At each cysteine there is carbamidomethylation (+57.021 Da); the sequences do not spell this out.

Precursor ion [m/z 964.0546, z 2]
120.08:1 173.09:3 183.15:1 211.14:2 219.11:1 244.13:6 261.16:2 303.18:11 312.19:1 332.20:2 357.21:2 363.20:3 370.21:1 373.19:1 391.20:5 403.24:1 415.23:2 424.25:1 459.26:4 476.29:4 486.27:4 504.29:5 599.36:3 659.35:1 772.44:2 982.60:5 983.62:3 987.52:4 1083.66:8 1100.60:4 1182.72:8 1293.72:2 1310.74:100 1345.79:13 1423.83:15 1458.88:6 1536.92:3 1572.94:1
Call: TAAFLLPIINTLLQDQR
Estimated probability: 0.99
Modified residues: none
Elemental formula: C88H147N23O25
Theoretical neutral mass: 1926.0938 Da
Mass error: +0.4 ppm
Matched intensity: 76%
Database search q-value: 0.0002
From protein: RNA helicase (LOC113495046, A0A7E5VM76)
Residues: 233-249
Organism: Trichoplusia ni
Fragment matches:
303.18  y2
659.35  y5
772.44  y6
987.52  y8
1100.60  y9
1310.74  y11
1423.83  y12
1536.92  y13
173.09  b2
244.13  b3
391.20  b4
504.29  b5
1293.72  y11-NH3
373.19  b4-H2O
486.27  b5-H2O
599.36  b6-H2O
363.20  a4
476.29  a5
183.15  internal-LP-CO
211.14  internal-LP
219.11  internal-AF
261.16  internal-FL
120.08  imm. F

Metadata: Species in the dataset: Spodoptera frugiperda and Trichoplusia ni. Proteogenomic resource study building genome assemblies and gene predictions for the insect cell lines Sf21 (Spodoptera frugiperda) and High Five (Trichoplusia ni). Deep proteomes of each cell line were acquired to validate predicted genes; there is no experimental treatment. Experimental condition: strain: High Five; material: cells; extract: tryptic peptides, high pH reversed-phase prefractionated; method: MaxQuant Andromeda peak list, HCD FTMS. Proteins were digested with trypsin. The software merged each recognised isotope cluster into one peak at charge 1.